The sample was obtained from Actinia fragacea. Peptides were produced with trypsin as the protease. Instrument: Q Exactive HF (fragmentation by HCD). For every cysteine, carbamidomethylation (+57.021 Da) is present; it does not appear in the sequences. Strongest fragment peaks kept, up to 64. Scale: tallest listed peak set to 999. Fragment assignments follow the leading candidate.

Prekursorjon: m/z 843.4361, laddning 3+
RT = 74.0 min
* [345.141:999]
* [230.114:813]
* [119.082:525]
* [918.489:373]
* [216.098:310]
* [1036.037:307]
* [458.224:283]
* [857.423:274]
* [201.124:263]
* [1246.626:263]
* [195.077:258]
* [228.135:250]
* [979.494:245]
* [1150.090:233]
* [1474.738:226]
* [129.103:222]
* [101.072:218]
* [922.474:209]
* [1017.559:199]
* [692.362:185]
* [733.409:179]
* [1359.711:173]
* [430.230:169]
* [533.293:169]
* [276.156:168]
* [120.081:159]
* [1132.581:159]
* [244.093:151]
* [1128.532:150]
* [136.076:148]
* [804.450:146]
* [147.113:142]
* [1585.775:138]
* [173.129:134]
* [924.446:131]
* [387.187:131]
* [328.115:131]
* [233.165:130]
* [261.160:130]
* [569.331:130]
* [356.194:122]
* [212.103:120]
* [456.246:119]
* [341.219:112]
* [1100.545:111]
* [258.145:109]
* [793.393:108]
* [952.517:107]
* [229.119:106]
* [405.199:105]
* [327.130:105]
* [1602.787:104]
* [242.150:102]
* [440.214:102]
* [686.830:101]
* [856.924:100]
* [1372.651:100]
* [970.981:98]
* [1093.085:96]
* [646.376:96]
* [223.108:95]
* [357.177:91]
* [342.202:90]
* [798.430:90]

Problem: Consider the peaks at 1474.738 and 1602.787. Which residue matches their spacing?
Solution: The separation is 128.049, consistent with glutamine (Q) at residue mass 128.059.

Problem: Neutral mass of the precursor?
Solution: Mass (neutral) 2527.286 Da, computed as (m/z − 1.00728) × 3.

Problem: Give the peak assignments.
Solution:
y1 +K: 147.113
y2 +E: 276.156
y3 +E: 405.199
y4 +K: 533.293
y5 +L: 646.376
y6 +S: 733.409
y7 +A: 804.450
y8 +N: 918.489
y9 +V: 1017.559
y10 +D: 1132.581
y11 +N: 1246.626
y12 +L: 1359.711
y13 +D: 1474.738
y14 +Q: 1602.787
y16++ +LQ: 922.474
y17++ +N: 979.494
y18++ +L: 1036.037
y20++ +DI: 1150.090
b2 +TQ: 230.114
b3 +D: 345.141
b4 +I: 458.224
b7 +LNL: 798.430
y1-H2O: 129.103
y2-H2O: 258.145
y3-H2O: 387.187
y14-NH3: 1585.775
y14-NH3++: 793.393
y15-H2O++: 856.924
y15-NH3++: 857.423
y17-NH3++: 970.981
b2-H2O: 212.103
b3-H2O: 327.130
b3-NH3: 328.115
b4-H2O: 440.214
a4: 430.230
int SL-CO: 173.129
int SL: 201.124
int QD-CO: 216.098
int LN: 228.135
int DI: 229.119
int LQ: 242.150
int QD: 244.093
int ILN: 341.219
int DIL: 342.202
int NLQ: 356.194
int QDI: 357.177
int DILN: 456.246
Q immonium: 101.072

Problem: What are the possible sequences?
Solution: TQDILNLQQDLNDVNASLKEEK
Estimated confidence: very high
Close rivals: none

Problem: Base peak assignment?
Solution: m/z: 345.141 | Ion: b3 | Description: the first 3 residues (TQD), charge 1+

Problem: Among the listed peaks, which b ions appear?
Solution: b2, b3, b4 and b7.

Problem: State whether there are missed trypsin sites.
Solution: Count: 1. Location: after K19.

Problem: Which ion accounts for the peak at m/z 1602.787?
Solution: m/z 1602.787 is identified as y14, representing the last 14 residues (QDLNDVNASLKEEK), charge 1+.